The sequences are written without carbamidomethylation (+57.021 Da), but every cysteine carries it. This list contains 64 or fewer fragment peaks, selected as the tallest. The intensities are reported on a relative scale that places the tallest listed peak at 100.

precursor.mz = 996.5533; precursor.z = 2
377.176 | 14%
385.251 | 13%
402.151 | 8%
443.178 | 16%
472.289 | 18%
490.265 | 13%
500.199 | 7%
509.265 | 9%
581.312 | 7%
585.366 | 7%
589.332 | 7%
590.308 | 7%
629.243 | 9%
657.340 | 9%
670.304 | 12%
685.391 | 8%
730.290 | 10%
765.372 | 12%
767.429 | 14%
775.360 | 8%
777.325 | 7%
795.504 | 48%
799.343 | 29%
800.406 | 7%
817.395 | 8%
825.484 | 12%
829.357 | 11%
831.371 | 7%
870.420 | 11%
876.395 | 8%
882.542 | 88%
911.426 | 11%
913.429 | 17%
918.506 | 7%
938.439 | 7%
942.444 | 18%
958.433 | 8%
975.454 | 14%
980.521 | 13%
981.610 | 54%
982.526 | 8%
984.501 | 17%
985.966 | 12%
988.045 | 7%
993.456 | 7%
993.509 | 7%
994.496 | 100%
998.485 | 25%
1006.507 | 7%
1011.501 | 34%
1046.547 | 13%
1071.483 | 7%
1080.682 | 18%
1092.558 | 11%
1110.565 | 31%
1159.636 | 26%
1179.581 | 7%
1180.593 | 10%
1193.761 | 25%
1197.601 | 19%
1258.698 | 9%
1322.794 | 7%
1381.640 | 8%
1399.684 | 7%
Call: VDEPTQELVVSPILSPIR (confidence 99%)
PTMs: none | Calculated mass: 1991.0939 Da | Error: -0.9 ppm | Intensity explained: 44% | Backbone bonds with an ion: 9 of 17 | Measured neutral mass: 1991.092 Da
What each peak is:
385.25  y3
472.29  y4
585.37  y5
795.50  y7
882.54  y8
981.61  y9
1080.68  y10
1193.76  y11
1322.79  y12
670.30  b6
799.34  b7
1011.50  b9
1110.57  b10
1197.60  b11
1092.56  b10-H2O
1179.58  b11-H2O
988.05  precursor-NH3²⁺
443.18  int(DEPT)

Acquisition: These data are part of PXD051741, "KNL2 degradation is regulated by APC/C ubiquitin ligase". Taxonomy: Arabidopsis thaliana. The sample: extract: IgG bead affinity purification, in-gel tryptic digest. Protein digestion was performed with trypsin. Instrument | maXis.